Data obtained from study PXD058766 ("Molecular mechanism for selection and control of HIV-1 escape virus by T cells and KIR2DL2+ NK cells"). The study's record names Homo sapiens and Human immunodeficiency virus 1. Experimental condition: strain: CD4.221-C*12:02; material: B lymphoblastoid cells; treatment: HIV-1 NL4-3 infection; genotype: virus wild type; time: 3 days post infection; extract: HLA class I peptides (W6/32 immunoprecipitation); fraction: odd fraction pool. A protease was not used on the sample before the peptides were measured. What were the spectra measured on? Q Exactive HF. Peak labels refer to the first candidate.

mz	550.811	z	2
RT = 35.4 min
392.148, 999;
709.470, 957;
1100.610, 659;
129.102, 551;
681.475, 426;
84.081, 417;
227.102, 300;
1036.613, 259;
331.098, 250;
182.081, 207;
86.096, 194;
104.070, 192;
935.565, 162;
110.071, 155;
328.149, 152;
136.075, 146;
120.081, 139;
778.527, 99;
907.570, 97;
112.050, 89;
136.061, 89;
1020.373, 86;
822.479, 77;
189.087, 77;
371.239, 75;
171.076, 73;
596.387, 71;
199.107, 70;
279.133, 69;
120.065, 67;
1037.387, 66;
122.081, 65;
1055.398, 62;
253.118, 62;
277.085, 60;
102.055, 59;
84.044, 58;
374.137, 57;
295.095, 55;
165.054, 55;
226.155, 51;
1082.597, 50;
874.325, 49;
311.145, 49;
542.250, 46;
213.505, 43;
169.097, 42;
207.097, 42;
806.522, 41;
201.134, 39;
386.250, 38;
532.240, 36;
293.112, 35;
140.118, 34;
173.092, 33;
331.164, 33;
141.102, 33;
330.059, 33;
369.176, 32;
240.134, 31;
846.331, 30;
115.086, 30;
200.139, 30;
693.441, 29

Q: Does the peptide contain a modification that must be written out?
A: Yes, it carries oxidation on M9.

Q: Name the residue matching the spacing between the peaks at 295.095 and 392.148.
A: A residue mass of 97.053, that of proline (P), matches the observed gap of 97.053.

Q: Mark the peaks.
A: 295.095 (y2 +EM[Oxidation]); 392.148 (y3 +P); 386.250 (b3 +KTR); 596.387 (b5 +PL); 709.470 (b6 +I); 806.522 (b7 +P); 935.565 (b8 +E); 277.085 (y2-H2O); 328.149 (y3-CH4SO); 374.137 (y3-H2O); 681.475 (a6); 778.527 (a7); 907.570 (a8); 1100.610 (precursor); 84.044 (imm. E-H2O); 84.081 (imm. K-NH3); 86.096 (imm. L/I); 102.055 (imm. E)

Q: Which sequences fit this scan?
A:
1) KTRPLIPEM[Oxidation] (highly likely)

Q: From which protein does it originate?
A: Lysine-specific demethylase 4B (KDM4B, O94953, Homo sapiens), residues 723 to 731.

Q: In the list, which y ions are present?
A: y2 and y3.

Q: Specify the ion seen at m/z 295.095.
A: m/z 295.095: y2, the last 2 residues (EM), charge 1+.